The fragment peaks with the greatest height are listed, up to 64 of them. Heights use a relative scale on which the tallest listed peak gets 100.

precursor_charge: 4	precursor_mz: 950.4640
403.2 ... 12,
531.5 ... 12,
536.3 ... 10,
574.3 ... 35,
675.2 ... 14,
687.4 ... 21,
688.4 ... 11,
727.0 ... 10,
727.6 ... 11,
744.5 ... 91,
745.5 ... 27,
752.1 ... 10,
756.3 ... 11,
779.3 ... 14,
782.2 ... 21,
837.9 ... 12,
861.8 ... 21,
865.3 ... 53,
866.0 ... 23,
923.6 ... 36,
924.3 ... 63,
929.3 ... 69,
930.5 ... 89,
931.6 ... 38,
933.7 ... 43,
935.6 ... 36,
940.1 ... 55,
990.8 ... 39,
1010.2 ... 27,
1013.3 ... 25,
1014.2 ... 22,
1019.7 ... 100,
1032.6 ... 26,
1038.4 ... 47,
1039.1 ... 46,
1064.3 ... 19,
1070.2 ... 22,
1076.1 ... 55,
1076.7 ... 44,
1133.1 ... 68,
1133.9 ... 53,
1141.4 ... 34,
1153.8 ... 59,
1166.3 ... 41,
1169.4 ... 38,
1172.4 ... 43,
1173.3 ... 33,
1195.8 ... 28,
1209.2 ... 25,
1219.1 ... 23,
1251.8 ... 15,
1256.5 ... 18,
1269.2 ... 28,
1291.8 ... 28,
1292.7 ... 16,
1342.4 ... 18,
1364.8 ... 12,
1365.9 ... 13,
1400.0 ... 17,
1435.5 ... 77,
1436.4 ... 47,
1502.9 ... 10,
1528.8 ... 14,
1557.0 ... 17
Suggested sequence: NLSQILSDREEIAHNMQSTLDDATDAWGIK(carb)VER
Certainty: tentative
Precursor neutral mass: 3797.827 Da
Labelled peaks:
y3 403.2
y4 574.3
y5 687.4
y5 13C 688.4
y6 744.5
y6 13C 745.5
b7 756.3
b22³⁺ 837.9
y7 930.5
y7 13C 931.6
b25³⁺ 933.7
b17²⁺ 990.8
b30³⁺ 1133.1
b20²⁺ 1141.4
b32³⁺ 1209.2
b22²⁺ 1256.5
b23²⁺ 1291.8
b24²⁺ 1342.4
b25²⁺ 1400.0
b26²⁺ 1435.5
b28²⁺ or y27-H2O²⁺ 1557.0

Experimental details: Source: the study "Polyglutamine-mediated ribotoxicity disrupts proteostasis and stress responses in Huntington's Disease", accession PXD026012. Species in the dataset: Homo sapiens and Mus musculus. Protease: trypsin. MS2 resolution: low (0.5 m/z tolerance).